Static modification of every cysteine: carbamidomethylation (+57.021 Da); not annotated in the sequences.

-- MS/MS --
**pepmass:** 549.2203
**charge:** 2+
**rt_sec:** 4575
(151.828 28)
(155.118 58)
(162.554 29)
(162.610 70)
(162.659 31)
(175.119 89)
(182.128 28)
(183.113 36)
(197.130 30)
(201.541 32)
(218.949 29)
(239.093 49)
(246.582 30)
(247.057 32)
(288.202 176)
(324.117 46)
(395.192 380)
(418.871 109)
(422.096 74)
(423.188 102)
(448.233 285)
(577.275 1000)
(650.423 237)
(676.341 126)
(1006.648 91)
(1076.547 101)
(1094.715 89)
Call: [Gln->pyro-Glu]-QET[Phospho]VECLR
Est. probability: 99%
Alternative assignments: -
Monoisotopic mass: 1096.4260 Da | Matched intensity: 56% | Bonds covered: 5 of 7 | Precursor neutral mass: 1096.426 Da | Residues whose order the peaks leave open: Q1-T3
Annotated peaks: {"y1": 175.119, "y2": 288.202, "y3": 448.233, "y4": 577.275, "y5": 676.341, "b3": 422.096, "b3-H3PO4": 324.117, "b4-H3PO4": 423.188}

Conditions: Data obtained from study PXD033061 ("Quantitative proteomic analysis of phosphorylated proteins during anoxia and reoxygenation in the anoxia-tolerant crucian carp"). The sample analysed here came from Carassius carassius. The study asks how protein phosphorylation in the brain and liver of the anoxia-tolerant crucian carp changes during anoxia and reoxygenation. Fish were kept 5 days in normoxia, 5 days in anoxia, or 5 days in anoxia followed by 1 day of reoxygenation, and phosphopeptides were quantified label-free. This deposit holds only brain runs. Conditions of this sample: material: brain; extract: phosphopeptides (TiO2 enrichment). Digest: trypsin. Spectra from Q Exactive.